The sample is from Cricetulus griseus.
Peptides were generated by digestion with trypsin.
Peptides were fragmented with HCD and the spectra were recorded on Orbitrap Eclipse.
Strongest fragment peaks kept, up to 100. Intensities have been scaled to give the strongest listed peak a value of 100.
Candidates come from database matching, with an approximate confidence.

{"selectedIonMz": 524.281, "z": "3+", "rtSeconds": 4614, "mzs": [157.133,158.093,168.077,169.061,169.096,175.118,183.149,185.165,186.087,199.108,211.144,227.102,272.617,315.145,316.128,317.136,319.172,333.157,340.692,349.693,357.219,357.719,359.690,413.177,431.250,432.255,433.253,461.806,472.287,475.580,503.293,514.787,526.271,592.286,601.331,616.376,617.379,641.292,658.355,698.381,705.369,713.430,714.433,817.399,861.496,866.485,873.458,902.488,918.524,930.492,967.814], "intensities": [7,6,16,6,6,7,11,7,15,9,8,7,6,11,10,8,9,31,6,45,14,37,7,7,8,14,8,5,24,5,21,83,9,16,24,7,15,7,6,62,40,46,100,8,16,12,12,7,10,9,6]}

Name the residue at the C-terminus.
The residue is arginine (R).

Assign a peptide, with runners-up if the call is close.
KNWYLPAPEISPR
Estimated confidence: 0.99
Not ruled out: n/a

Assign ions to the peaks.
  698.381 y6
  349.693 y6^2
  705.369 b5
  472.287 y4
  601.331 y5
  592.286 b4
  873.458 b7
  175.118 y1
  158.093 y1-NH3
  340.692 y6-H2O^2

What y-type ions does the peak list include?
y1, y4, y5 and y6.